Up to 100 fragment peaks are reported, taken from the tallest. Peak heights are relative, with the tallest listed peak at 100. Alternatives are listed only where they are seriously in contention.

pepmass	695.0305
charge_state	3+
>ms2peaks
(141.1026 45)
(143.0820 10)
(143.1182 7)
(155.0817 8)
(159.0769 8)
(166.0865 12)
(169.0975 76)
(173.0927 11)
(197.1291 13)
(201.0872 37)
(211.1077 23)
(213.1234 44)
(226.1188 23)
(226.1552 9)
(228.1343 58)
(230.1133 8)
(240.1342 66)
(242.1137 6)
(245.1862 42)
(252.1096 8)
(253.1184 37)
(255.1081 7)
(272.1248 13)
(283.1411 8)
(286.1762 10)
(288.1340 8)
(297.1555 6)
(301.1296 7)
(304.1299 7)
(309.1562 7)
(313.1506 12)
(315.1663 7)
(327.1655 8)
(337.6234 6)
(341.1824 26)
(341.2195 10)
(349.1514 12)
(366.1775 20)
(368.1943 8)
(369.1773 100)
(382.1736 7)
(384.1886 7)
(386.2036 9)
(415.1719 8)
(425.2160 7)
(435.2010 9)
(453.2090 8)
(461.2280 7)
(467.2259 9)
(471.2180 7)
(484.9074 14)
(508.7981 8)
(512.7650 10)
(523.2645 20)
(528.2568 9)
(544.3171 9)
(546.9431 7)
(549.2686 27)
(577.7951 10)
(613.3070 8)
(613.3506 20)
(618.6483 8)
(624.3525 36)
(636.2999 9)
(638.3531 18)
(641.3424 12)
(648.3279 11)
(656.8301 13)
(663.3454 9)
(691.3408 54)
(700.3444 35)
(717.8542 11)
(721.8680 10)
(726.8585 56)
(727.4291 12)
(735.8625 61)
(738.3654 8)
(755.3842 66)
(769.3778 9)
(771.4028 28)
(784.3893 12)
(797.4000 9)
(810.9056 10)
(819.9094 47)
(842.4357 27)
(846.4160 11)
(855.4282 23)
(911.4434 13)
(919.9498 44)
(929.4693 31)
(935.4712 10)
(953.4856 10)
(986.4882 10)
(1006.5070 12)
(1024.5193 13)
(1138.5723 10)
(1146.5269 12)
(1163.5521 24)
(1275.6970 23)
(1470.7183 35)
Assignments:
- 245.1862: y2+ +IL
- 613.3506: y6+
- 315.1663: b3+ +ADK
- 386.2036: b4+ +A
- 771.4028: b8+
- 842.4357: b9+ +A
- 929.4693: b10+ +S
- 986.4882: b11+ +G
- 577.7951: b13++ +PA
- 656.8301: b15++ +SA
- 700.3444: b16++ +S
- 1470.7183: b17+ +A
- 735.8625: b17++
- 784.3893: b18++ +P
- 819.9094: b19++ +A
- 855.4282: b20++ +A
- 919.9498: b21++ +E
- 297.1555: b3-H2O+
- 368.1943: b4-H2O+
- 369.1773: b4-NH3+
- 242.1137: b5-H2O++
- 691.3408: b16-H2O++
- 726.8585: b17-H2O++
- 810.9056: b19-H2O++
- 846.4160: b20-H2O++
- 159.0769: a2+
- 226.1188: internal-GPA
- 230.1133: internal-AAS
- 240.1342: internal-APA
- 272.1248: internal-AAE
- 313.1506: internal-ASGP
- 327.1655: internal-PASA
Possible sequences:
#1 ADKADKAAASGPASASAPAAEIL (firm)
Modified residues: none
Calculated mass: 2082.0593 Da
Mass error: +5.0 ppm
Intensity explained: 44%
Backbone bonds with an ion: 14 of 22
Protein's organism: Mus musculus
Neutral mass: 2082.070 Da
Order taken from the database: A1-K3, D5-A8, P12-A13, S14-A15

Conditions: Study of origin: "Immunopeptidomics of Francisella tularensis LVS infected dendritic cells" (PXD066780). Which protease was used? None; the peptides were measured undigested. These spectra were measured on Q Exactive.